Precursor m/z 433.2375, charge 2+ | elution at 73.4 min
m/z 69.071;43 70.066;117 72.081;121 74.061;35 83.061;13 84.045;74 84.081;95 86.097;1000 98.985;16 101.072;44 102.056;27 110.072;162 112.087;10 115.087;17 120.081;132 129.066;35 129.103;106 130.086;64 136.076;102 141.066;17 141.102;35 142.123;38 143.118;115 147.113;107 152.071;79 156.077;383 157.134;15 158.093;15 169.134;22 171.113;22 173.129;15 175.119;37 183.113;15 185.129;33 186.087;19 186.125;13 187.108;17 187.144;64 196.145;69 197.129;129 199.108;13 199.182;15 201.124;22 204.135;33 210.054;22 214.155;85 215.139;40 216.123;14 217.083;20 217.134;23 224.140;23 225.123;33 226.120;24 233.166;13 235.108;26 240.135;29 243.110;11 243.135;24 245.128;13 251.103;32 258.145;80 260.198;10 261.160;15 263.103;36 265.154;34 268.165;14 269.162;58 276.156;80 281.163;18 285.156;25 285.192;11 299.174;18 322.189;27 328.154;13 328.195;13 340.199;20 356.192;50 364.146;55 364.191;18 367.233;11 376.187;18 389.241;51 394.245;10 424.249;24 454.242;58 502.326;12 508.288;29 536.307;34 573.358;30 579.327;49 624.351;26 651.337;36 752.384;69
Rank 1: ITDFLEK
Confidence in the match: fairly confident
Chemical formula: C40H64N8O13 | Calculated monoisotopic mass: 864.4593 Da | Precursor error: +1.3 ppm | Explained intensity: 45% | Cleavages seen: 6 of 6 | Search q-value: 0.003 | Residues whose order the peaks leave open: none
Assignments: 74.061 -> Imm-T, 84.045 -> Imm-E-H2O, 84.081 -> Imm-K-NH3, 86.097 -> Imm-L/I, 102.056 -> Imm-E, 120.081 -> Imm-F, 129.103 -> y_1-H2O, 130.086 -> y_1-NH3, 147.113 -> y_1, 187.144 -> a_2, 197.129 -> b_2-H2O, 215.139 -> b_2, 258.145 -> y_2-H2O, 276.156 -> y_2, 376.187 -> int DFL, 389.241 -> y_3, 536.307 -> y_4, 651.337 -> y_5, 752.384 -> y_6

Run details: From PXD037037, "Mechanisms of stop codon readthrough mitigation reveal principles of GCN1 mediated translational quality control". The study covers Caenorhabditis elegans and Homo sapiens. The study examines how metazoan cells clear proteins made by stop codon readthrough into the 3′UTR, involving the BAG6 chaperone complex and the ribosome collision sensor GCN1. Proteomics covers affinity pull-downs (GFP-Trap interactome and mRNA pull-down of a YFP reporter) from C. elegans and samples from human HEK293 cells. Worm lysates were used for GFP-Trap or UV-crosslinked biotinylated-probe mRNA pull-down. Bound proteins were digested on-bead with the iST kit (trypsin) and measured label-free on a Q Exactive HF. The proteins underwent trypsin digestion. Fragmentation was carried out by HCD, with Q Exactive HF as the instrument.